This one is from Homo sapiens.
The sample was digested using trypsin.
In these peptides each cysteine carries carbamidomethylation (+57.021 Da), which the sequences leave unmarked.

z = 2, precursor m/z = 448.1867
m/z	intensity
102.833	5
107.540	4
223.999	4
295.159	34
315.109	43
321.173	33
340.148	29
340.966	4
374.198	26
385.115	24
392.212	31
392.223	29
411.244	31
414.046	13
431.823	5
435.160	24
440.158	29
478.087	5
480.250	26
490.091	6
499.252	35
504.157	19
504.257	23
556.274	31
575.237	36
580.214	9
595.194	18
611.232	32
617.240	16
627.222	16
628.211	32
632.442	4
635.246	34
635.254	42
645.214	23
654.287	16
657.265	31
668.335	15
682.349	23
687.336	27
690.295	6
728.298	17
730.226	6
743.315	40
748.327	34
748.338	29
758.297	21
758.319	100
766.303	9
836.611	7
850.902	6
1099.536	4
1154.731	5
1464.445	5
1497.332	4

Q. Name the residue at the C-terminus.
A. Lysine (K).

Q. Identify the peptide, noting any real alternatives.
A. M[+15.9949]IY[+79.9663]ASSK [99%]

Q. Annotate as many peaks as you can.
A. 321.173 is y3; 392.212 is y4; 635.246 is y5; 748.327 is y6; 504.157 is b3; 374.198 is y4-H2O; 617.240 is y5-H2O; 440.158 is b3-CH4SO

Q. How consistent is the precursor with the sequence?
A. Calculated m/z: 448.1852; error: +3.4 ppm.

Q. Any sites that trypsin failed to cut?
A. Count: 0.

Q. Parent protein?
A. Cofilin-1 (CFL1, P23528), residues 115 to 121; it is shared, with other genes numbering 2.